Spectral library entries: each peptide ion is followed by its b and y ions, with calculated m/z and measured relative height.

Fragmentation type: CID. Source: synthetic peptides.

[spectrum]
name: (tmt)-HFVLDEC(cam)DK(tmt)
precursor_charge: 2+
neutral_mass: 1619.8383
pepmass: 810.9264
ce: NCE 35
Ion m/z             relative abundance  Ion
===========================================================
363.729             3                   b4++
367.229             32                  b1
376.276             81                  y1
390.692             3                   y4++
491.303             9                   y2
514.298             38                  b2
565.779             2                   b7++
613.366             45                  b3
623.292             5                   b8++
627.815             1                   y8++
651.333             38                  y3
726.450             36                  b4
780.376             93                  y4
841.477             100                 b5
895.403             33                  y5
970.520             23                  b6
1008.487            55                  y6
1107.555            35                  y7
1130.550            5                   b7
1245.577            92                  b8
1254.624            73                  y8

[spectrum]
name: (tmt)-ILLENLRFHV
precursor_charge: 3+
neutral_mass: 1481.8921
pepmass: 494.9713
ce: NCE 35
Ion m/z             relative abundance  Ion
===========================================================
201.610             1                   y3++
255.145             2                   y2
279.661             1                   y4++
336.203             7                   y5++
343.254             6                   b1
393.224             14                  y6++
402.214             4                   y3
456.338             63                  b2
457.746             9                   y7++
514.288             1                   y8++
541.350             17                  b7++
558.315             5                   y4
569.422             13                  b3
570.830             6                   y9++
614.884             58                  b8++
671.399             4                   y5
683.414             100                 b9++
698.465             12                  b4
785.442             6                   y6
812.508             5                   b5
914.484             2                   y7

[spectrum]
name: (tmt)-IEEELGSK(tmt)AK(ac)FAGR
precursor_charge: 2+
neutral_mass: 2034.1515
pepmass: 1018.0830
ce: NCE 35
Ion m/z             relative abundance  Ion
===========================================================
303.178             3                   y3
343.254             14                  b1
450.246             15                  y4
472.297             35                  b2
568.343             3                   y8++
596.854             6                   y9++
601.339             31                  b3
620.352             17                  y5
653.396             27                  y10++
672.892             8                   b8++
691.389             25                  y6
708.411             12                  b9++
717.917             28                  y11++
730.382             71                  b4
782.438             52                  y12++
793.464             22                  b10++
843.466             32                  b5
846.960             12                  y13++
866.998             25                  b11++
900.488             21                  b6
902.516             31                  b12++
931.027             46                  b13++
987.520             100                 b7
1048.646            17                  y7
1135.678            23                  y8
1192.700            67                  y9
1305.784            61                  y10
1344.777            18                  b8
1415.815            10                  b9
1434.827            32                  y11
1563.869            28                  y12
1585.920            15                  b10
1692.912            32                  y13
1732.989            8                   b11
1804.026            7                   b12
1861.047            16                  b13

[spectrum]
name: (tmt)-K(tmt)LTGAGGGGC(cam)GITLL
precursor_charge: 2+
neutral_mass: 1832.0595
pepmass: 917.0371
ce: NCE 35
Ion m/z             relative abundance  Ion
===========================================================
522.334             1                   b7++
550.845             1                   b8++
579.356             2                   b9++
587.428             6                   b1
659.371             14                  b10++
687.882             39                  b11++
700.512             3                   b2
744.424             83                  b12++
794.948             100                 b13++
801.560             6                   b3
851.490             54                  b14++
858.581             4                   b4
929.618             6                   b5
986.640             4                   b6
1032.514            1                   y12
1043.661            4                   b7
1100.683            4                   b8
1133.562            1                   y13
1157.704            4                   b9
1246.646            1                   y14
1317.735            2                   b10
1374.756            2                   b11
1487.840            5                   b12

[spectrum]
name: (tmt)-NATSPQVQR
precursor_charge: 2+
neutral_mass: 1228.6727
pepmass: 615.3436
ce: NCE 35
Ion m/z             relative abundance  Ion
===========================================================
175.119             11                  y1
303.178             10                  y2
344.213             55                  b1
357.698             3                   y6++
402.246             11                  y3
408.222             2                   y7++
415.250             45                  b2
443.741             3                   y8++
516.298             63                  b3
530.305             5                   y4
603.330             100                 b4
627.357             45                  y5
700.383             3                   b5
714.389             48                  y6
815.437             71                  y7
828.441             85                  b6
886.474             74                  y8
927.510             61                  b7
1055.568            61                  b8

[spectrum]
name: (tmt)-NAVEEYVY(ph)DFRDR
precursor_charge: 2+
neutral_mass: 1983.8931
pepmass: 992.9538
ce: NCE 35
Ion m/z             relative abundance  Ion
===========================================================
344.213             3                   b1
415.250             4                   b2
514.319             5                   b3
593.315             7                   y4
643.361             7                   b4
708.342             2                   y5
736.298             2                   y10++
772.404             12                  b5
821.351             1                   y12++
848.385             2                   b11++
905.898             7                   b12++
935.467             100                 b6
951.372             10                  y6
1034.536            5                   b7
1050.440            2                   y7
1213.504            6                   y8
1277.565            2                   b8
1342.546            3                   y9
1392.592            19                  b9
1471.589            3                   y10
1570.657            1                   y11
1641.694            1                   y12
1695.762            2                   b11
1810.789            8                   b12

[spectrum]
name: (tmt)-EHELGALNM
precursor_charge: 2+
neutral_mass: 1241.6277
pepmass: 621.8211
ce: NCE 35
Ion m/z             relative abundance  Ion
===========================================================
264.101             5                   y2
359.213             1                   b1
369.703             1                   b4++
377.185             2                   y3
398.214             6                   b5++
433.732             31                  b6++
490.274             20                  b7++
496.272             3                   b2
505.244             2                   y5
547.296             100                 b8++
738.398             7                   b4
795.420             3                   b5
866.457             16                  b6
979.541             15                  b7

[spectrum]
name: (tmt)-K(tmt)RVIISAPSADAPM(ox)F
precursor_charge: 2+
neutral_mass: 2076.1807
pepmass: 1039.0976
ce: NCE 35
Ion m/z             relative abundance  Ion
===========================================================
410.174             6                   y3
481.212             3                   y4
587.428             1                   b1
613.921             4                   b7++
705.964             3                   b9++
741.482             5                   b10++
743.529             1                   b2
745.887             1                   y14++
798.995             100                 b11++
834.514             17                  b12++
842.598             2                   b3
851.360             5                   y8
883.040             6                   b13++
922.398             2                   y9
955.682             4                   b4
956.558             9                   b14++
1009.430            4                   y10
1068.766            6                   b5
1155.798            3                   b6
1226.835            12                  b7
1481.957            2                   b10
1596.984            12                  b11
1668.021            11                  b12

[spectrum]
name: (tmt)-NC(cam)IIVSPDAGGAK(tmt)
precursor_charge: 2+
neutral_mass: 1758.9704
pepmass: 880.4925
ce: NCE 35
Ion m/z             relative abundance  Ion
===========================================================
344.213             6                   b1
376.276             11                  y1
447.313             2                   y2
504.244             38                  b2
561.356             11                  y4
572.332             1                   y10++
617.328             63                  b3
632.393             100                 y5
730.412             94                  b4
747.420             11                  y6
829.480             84                  b5
844.473             82                  y7
916.512             54                  b6
931.505             94                  y8
1030.573            62                  y9
1128.592            56                  b8
1143.657            49                  y10
1199.629            3                   b9
1256.741            23                  y11
1313.672            2                   b11
1384.709            5                   b12
1416.772            14                  y12